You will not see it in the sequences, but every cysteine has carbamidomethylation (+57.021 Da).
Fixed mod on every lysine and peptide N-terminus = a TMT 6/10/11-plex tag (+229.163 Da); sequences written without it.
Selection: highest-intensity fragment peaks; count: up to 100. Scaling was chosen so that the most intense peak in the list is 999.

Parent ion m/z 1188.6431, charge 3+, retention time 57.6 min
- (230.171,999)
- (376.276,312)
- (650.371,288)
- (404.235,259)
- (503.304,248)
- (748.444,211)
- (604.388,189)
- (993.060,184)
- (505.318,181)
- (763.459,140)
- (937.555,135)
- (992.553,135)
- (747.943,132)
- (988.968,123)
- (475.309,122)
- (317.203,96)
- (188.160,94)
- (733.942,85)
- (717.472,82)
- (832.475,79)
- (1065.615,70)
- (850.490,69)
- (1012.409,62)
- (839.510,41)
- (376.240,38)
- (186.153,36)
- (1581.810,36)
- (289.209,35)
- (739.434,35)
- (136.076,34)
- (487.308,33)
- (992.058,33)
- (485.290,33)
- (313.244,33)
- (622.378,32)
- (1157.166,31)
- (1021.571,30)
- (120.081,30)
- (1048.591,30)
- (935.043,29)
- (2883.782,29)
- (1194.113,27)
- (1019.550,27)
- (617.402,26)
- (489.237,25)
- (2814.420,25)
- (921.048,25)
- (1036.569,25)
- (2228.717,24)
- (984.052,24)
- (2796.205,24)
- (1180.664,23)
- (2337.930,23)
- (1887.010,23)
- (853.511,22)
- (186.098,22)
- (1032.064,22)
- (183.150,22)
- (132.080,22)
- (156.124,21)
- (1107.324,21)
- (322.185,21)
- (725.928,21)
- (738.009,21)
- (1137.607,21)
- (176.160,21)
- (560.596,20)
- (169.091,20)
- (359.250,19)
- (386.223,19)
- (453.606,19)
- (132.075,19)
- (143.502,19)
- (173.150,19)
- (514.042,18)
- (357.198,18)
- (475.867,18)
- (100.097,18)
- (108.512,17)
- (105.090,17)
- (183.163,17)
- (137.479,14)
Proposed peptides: {"SSVFLSWTKPIYDGGCEIQGYIVEK": "almost certain"}
Mods: only the fixed ones; Theoretical neutral mass: 3562.8990 Da; Order taken from the database: P10-D13, G14-I18, G20-Y21
Peaks accounted for:
- 376.28: y1
- 505.32: y2
- 604.39: y3
- 717.47: y4
- 937.56: y6
- 1065.62: y7
- 1581.81: y12
- 317.20: b1
- 404.24: b2
- 503.30: b3
- 650.37: b4
- 763.46: b5
- 850.49: b6
- 1036.57: b7
- 1137.61: b8
- 747.94: b9^2
- 992.06: b13^2
- 359.25: y1-NH3
- 487.31: y2-H2O
- 1048.59: y7-NH3
- 386.22: b2-H2O
- 485.29: b3-H2O
- 832.48: b6-H2O
- 739.43: b9-NH3^2
- 289.21: a1
- 376.24: a2
- 475.31: a3
- 622.38: a4
- 489.24: internal PIYD
- 120.08: immonium F
- 136.08: immonium Y
- 230.17: intact tag
- 748.44: b9^2+i

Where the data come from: The sample material stems from Mus musculus. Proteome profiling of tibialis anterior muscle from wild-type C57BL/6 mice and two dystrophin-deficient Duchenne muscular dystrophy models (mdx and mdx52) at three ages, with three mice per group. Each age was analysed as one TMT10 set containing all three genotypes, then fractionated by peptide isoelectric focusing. Proteins were proteolysed with trypsin. For these measurements the instrument was Q Exactive and fragmentation was done by HCD.